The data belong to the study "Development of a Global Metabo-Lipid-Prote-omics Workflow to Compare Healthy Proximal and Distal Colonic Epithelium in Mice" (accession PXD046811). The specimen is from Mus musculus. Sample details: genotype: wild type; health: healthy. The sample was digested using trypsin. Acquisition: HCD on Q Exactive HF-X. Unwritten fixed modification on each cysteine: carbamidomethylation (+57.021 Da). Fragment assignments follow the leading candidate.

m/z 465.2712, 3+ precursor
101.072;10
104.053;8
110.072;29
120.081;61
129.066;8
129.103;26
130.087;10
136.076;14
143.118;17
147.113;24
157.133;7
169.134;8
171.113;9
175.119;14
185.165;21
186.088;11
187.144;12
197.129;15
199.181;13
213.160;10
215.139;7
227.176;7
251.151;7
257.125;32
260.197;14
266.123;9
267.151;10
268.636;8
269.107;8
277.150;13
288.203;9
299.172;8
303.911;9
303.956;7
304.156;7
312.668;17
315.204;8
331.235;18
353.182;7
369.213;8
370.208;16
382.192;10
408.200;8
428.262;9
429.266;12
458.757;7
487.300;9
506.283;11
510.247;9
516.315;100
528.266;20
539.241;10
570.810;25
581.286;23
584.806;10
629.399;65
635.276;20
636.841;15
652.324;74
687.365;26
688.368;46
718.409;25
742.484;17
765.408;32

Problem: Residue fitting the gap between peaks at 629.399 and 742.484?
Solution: The interval measures 113.085 and matches leucine or isoleucine (L/I), residue mass 113.084.

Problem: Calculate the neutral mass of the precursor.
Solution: 1392.792 Da, where the mass equals 3 times (m/z − 1.00728).

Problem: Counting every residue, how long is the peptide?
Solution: It contains 13 residues.

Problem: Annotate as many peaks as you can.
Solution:
m/z 147.113: y1+
m/z 260.197: y2+
m/z 331.235: y3+
m/z 516.315: y5+
m/z 629.399: y6+
m/z 315.204: y6++
m/z 742.484: y7+
m/z 382.192: b3+
m/z 510.247: b4+
m/z 581.286: b5+
m/z 652.324: b6+
m/z 765.408: b7+
m/z 129.103: y1-H2O+
m/z 130.087: y1-NH3+
m/z 257.125: int(GQA)
m/z 299.172: int(LGQ)
m/z 370.208: int(LGQA)
m/z 408.200: int(HQAA)
m/z 101.072: imm Q
m/z 104.053: imm M
m/z 110.072: imm H

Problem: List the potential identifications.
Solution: LMHQAALLGQALK - 0.99

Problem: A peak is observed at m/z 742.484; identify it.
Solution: The ion observed at m/z 742.484 is y7+. It represents the last 7 residues (LLGQALK), charge 1+.